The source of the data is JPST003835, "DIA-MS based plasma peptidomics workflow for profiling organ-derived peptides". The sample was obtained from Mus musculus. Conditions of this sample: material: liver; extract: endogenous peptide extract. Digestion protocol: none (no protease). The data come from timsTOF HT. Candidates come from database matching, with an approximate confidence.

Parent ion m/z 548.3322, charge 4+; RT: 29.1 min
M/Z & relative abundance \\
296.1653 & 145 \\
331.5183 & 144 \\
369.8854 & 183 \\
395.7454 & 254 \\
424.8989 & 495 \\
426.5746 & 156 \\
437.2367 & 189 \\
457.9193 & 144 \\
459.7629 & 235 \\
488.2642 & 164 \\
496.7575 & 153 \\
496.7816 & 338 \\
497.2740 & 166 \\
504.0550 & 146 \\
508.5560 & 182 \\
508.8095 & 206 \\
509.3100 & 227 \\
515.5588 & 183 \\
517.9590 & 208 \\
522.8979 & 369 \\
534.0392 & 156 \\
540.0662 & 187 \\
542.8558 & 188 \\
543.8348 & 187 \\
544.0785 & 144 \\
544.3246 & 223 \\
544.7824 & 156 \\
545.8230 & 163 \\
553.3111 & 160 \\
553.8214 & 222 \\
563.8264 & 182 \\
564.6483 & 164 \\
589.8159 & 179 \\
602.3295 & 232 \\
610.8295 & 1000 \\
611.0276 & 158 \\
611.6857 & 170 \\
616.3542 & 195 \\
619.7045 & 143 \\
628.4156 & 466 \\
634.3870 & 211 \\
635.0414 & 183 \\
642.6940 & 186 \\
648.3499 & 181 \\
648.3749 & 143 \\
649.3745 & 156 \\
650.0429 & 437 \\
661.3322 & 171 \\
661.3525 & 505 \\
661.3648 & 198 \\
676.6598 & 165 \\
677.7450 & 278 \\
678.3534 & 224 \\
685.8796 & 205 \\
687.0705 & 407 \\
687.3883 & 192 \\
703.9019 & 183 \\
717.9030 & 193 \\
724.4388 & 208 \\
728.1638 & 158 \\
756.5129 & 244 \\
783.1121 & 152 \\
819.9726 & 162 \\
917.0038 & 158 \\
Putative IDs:
1. GHRVALRSDLDTLKGRVALL 0.99
Modified residues: none
Theoretical neutral mass: 2189.2757 Da
Precursor mass error: +11.0 ppm
Protein: Triokinase/FMN cyclase (Tkfc, Q8VC30)
Residues: 33-52
Organism: Mus musculus
Order not fixed by the main ion series: G1-L6, S8-D9, G15-A18
Assignments: 331.5183: b_9^3; 395.7454: b_7^2; 488.2642: b_9-NH3^2; 544.0785: parent-NH3^4; 544.3246: parent-NH3^4+i; 553.3111: b_10^2; 610.8295: b_11^2; 628.4156: y_6; 634.3870: b_6; 649.3745: b_18^3; 661.3525: b_12^2; 687.0705: b_19^3; 717.9030: b_13^2; 756.5129: y_7